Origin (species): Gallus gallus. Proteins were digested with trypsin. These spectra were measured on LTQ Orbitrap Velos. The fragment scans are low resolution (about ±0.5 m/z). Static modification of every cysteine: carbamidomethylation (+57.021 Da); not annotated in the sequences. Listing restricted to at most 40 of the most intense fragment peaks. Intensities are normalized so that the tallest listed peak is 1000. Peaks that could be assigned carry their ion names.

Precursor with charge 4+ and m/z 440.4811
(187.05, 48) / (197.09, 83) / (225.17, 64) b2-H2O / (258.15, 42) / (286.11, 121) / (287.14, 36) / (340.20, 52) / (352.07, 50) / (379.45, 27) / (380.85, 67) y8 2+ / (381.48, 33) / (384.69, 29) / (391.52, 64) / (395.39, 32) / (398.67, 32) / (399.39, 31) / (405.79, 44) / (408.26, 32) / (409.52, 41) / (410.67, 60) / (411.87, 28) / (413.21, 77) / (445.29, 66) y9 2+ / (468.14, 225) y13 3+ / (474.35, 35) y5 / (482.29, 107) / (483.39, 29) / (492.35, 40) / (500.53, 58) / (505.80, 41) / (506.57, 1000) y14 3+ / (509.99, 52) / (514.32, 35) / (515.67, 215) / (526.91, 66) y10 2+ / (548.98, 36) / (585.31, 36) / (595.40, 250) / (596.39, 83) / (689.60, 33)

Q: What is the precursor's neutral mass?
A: M = (m/z − 1.00728) × 4 = 1757.895 Da.

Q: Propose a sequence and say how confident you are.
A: ELDLHVYEGTKAAQGK
Confidence in the match: 99%